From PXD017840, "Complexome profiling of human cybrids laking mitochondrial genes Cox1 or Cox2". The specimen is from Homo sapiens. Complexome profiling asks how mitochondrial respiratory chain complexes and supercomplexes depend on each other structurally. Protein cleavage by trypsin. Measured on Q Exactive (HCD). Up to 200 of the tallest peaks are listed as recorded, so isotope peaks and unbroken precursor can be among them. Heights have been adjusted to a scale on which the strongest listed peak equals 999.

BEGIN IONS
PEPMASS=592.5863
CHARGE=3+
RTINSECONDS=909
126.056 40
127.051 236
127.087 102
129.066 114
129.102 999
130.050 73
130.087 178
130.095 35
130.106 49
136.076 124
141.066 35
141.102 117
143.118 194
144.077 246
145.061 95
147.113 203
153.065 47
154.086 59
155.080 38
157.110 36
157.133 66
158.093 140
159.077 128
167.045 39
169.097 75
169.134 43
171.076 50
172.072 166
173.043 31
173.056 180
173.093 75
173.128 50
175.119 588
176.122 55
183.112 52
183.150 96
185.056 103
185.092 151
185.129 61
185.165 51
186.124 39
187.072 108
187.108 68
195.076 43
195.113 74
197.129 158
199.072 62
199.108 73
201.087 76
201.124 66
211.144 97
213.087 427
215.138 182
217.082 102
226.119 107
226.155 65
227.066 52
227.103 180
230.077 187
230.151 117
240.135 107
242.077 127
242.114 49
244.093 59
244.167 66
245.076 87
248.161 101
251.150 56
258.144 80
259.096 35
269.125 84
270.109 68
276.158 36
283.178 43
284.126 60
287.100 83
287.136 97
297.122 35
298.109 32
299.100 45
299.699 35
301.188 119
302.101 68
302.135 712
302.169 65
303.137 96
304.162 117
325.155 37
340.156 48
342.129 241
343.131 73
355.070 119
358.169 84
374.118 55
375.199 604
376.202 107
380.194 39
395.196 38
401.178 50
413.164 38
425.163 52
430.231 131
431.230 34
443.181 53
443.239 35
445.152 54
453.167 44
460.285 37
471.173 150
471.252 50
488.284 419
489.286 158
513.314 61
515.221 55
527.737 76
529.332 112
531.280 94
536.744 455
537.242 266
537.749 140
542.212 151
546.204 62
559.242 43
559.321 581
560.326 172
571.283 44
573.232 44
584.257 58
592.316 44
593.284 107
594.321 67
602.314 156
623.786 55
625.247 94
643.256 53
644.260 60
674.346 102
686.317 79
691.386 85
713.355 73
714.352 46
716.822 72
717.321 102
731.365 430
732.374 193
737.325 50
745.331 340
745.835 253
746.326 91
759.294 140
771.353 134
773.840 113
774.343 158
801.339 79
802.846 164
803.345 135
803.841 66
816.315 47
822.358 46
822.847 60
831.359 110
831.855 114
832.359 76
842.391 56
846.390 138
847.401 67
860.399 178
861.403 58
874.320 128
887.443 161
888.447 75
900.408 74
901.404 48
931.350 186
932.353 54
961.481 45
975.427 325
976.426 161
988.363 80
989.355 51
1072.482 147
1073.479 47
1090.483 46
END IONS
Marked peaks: y1 (175.119) | y2 (304.162) | y3 (375.199) | y4 (488.284) | y5 (559.321) | y6 (674.346) | y7 (731.365) | y8 (846.390) | y9 (975.427) | y11²⁺ (623.786) | y13²⁺ (716.822) | y14²⁺ (745.331) | y15²⁺ (802.846) | y16²⁺ (831.359) | b2 (172.072) | b3 (287.100) | y1-H2O (157.110) | y1-NH3 (158.093) | y2-NH3 (287.136) | y3-NH3 (358.169) | y4-NH3 (471.252) | y7-H2O (713.355) | y16-H2O²⁺ (822.358) | y16-NH3²⁺ (822.847) | a2 (144.077) | internal-GDG (230.077) | internal-GGE (244.093) | internal-EDG (302.101) | internal-ERD (401.178) | y1 isotope (176.122) | y3 isotope (376.202) | y4 isotope (489.286) | y5 isotope (560.326) | y7-H2O isotope (714.352) | y13²⁺ isotope (717.321) | y7 isotope (732.374) | y14²⁺ isotope (745.835) | y15²⁺ isotope (803.345) | y15²⁺ 2nd isotope (803.841) | y16²⁺ isotope (831.855) | y16²⁺ 2nd isotope (832.359) | y8 isotope (847.401) | y9 isotope (976.426)
Assignment: [Carbamidomethyl]-GGDGGERDEDGDALAER (prob. 0.65)